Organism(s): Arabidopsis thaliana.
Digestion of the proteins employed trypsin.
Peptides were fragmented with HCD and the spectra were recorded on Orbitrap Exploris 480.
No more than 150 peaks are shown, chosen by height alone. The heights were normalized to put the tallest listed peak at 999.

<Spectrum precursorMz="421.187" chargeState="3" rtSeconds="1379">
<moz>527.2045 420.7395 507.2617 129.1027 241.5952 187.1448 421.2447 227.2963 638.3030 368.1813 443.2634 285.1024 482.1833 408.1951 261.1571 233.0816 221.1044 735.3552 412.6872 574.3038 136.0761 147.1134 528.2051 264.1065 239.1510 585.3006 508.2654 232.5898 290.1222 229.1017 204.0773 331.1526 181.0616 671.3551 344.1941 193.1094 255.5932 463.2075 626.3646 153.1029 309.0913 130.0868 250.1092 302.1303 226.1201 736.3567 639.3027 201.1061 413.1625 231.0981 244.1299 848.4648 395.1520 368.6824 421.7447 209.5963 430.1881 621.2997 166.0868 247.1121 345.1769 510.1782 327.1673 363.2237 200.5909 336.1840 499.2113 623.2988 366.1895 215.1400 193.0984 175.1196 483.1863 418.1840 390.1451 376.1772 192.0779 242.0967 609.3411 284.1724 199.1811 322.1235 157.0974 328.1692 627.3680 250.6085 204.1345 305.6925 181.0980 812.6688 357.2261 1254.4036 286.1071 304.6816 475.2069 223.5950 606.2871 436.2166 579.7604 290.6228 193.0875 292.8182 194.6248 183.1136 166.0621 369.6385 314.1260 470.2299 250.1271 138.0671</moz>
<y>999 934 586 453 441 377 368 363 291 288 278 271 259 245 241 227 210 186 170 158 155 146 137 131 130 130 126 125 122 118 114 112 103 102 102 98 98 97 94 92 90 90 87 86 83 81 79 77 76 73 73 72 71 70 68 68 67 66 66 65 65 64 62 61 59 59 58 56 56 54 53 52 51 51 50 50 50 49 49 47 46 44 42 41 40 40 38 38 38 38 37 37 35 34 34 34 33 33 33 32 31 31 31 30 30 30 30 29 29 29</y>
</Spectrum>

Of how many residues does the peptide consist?
Residue count: 10.

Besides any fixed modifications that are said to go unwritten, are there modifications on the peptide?
Yes, specifically oxidation on M2 and oxidation on M8.

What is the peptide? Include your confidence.
1. HM[Oxidation]QNPMVM[Oxidation]NK | almost certain

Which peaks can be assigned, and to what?
129.1027 -> y1-18 | 130.0868 -> y1-17 | 147.1134 -> y1 | 221.1044 -> b2-64 | 244.1299 -> y2-17 | 255.5932 -> b4-17^2 | 261.1571 -> y2 | 264.1065 -> b4^2 | 285.1024 -> b2 | 286.1071 -> b2 13C | 328.1692 -> internal PMV | 336.1840 -> y6-64^2 | 344.1941 -> y3-64 | 368.1813 -> y6^2 | 368.6824 -> y6^2 13C | 369.6385 -> b6-17^2 | 390.1451 -> internal M[Oxidation]QN | 395.1520 -> b3-18 | 408.1951 -> y3 | 413.1625 -> b3 | 443.2634 -> y4-64 | 463.2075 -> b4-64 | 475.2069 -> internal PMVM[Oxidation] | 499.2113 -> a4 | 507.2617 -> y4 | 508.2654 -> y4 13C | 510.1782 -> b4-17 | 527.2045 -> b4 | 528.2051 -> b4 13C | 574.3038 -> y5-64 | 638.3030 -> y5 | 639.3027 -> y5 13C | 671.3551 -> y6-64 | 735.3552 -> y6 | 736.3567 -> y6 13C